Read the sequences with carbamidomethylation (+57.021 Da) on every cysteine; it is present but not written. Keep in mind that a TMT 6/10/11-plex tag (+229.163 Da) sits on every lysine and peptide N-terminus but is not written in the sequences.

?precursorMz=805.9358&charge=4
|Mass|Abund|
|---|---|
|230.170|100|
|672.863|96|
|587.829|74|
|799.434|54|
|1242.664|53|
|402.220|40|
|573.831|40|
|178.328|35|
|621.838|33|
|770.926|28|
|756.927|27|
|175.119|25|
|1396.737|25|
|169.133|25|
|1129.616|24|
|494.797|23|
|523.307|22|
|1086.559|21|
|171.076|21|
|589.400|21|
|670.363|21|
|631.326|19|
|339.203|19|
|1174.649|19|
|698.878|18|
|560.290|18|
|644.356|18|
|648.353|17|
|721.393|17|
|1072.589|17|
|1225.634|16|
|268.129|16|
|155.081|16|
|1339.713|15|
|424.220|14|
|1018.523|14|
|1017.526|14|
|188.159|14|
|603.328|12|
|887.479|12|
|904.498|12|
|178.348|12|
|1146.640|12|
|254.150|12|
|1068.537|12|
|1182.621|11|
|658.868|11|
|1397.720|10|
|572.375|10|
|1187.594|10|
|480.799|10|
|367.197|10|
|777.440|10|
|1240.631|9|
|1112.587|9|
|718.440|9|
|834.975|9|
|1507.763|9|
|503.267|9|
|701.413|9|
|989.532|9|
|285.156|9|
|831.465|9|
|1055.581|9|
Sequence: GDTGAKGEP(+15.99)GPVGVQGPP(+15.99)GPAGEEGKR - high
Mods: oxidation on P9 and oxidation on P18
Chemical formula: C129[13C]12H229N36[15N]3O46
Explained intensity: 74%
Cleavages seen: 21 of 26
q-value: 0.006
Observed mass: 3219.714 Da
Identified fragments: 155.08 -> internal GP; 171.08 -> internal P(+15.99)G; 175.12 -> y1; 230.17 -> cleaved tag; 254.15 -> internal GPV; 268.13 -> internal P(+15.99)GP; 285.16 -> internal GVQ; 367.20 -> internal P(+15.99)GPV; 402.22 -> b2; 424.22 -> internal P(+15.99)GPVG; 494.80 -> b6++; 503.27 -> b3; 523.31 -> b7++; 560.29 -> b4; 572.38 -> y3-NH3; 587.83 -> b8++; 589.40 -> y3; 603.33 -> a5; 621.84 -> y10++; 631.33 -> b5; 644.36 -> b9++; 670.36 -> y11++; 672.86 -> b10++; 698.88 -> y12++; 701.41 -> y4-NH3; 718.44 -> y4; 721.39 -> b11++; 770.93 -> b12++; 799.43 -> b13++; 887.48 -> y6-NH3; 904.50 -> y6; 1055.58 -> y8-NH3; 1072.59 -> y8; 1112.59 -> y9-NH3; 1129.62 -> y9; 1174.65 -> b8; 1225.63 -> y10-NH3; 1242.66 -> y10; 1339.71 -> y11; 1396.74 -> y12; 1507.76 -> y13-NH3

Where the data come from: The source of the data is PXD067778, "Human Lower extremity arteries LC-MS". Species: Homo sapiens. Conditions of this sample: material: lower extremity artery. The proteins had been digested by trypsin. Recorded with HCD fragmentation (instrument: TripleTOF 5600).